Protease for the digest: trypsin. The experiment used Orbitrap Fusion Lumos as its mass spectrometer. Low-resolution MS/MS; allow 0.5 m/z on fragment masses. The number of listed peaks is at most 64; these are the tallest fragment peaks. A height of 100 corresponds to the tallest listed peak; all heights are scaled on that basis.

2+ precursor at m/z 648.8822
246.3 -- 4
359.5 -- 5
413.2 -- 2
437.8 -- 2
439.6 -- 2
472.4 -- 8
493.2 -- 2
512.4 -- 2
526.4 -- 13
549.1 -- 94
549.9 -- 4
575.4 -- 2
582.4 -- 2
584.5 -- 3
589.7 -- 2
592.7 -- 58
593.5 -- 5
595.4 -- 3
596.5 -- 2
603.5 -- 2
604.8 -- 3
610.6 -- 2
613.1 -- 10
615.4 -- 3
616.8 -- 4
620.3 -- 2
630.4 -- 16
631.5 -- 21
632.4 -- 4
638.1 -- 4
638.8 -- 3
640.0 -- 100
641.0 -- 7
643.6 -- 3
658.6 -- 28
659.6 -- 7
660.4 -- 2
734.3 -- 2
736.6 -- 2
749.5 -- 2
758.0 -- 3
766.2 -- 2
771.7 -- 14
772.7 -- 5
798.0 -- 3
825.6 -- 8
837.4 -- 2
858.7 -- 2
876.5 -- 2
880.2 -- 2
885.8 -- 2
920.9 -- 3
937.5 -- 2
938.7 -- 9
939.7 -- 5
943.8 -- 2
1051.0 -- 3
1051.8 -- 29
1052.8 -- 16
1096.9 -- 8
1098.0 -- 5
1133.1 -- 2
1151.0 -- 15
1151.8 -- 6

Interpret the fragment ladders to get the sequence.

Given a precursor m/z of 648.8822 and a charge of 2+, the neutral mass equals 1295.750 Da.

y ladder as read from the C-terminus, with water plus a proton (19.018) as the base:
y2 246.3: +227.3 = a gap that fits A + R, or K/Q + V, or L/I + N (order open)
y3 359.5: +113.2 = L/I
y4 472.4: +112.9 = L/I
y5 658.6: +186.2 = W
y6 771.7: +113.1 = L/I
y 1096.9: +325.2 = unidentified residues
Intact peptide (MH+) less the final y ion: 199.9 = a gap that fits A + E, or C + P, or L/I + S, or T + V (order open)

For the b series, read from the N-terminus and start from a proton (1.007):
b 413.2: +412.2 = unidentified residues
b 526.4: +113.2 = L/I
b 825.6: +299.2 = a gap that fits L/I + W (order open)
b 938.7: +113.1 = L/I
b 1051.8: +113.1 = L/I
b 1151.0: +99.2 = V
Last b -> MH+ - H2O (whole peptide): 127.7 = K/Q

b 413.2 plus y 1096.9 differs from the neutral mass plus two protons by 212.3 = a gap that fits D + P, or L/I + V (order open)

So far the sequence reads [gap 199.9][gap 212.3]LLWLLV(K/Q), with masses in place of the unread parts. Mass does not tell L from I, so L stands for either.

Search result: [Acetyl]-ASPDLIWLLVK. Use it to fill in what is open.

[Acetyl]-AS accounts for the 199.9 gap (calc. 200.080).
PD accounts for the 212.3 gap (calc. 212.080).
The peptide's calculated mass is 1295.749 Da.

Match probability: 0.99
Peak labels: y2 246.3, y3 359.5, b4 413.2, y4 472.4, b5 526.4, y9 2+ 549.1, y10 2+ 592.7, precursor-H2O 2+ 640.0, y5 658.6, y5 13C 659.6, y6 771.7, y6 13C 772.7, b7 825.6, b8 938.7, b8 13C 939.7, b9 1051.8, b9 13C 1052.8, y9 1096.9, y9 13C 1098.0, b10 1151.0, b10 13C 1151.8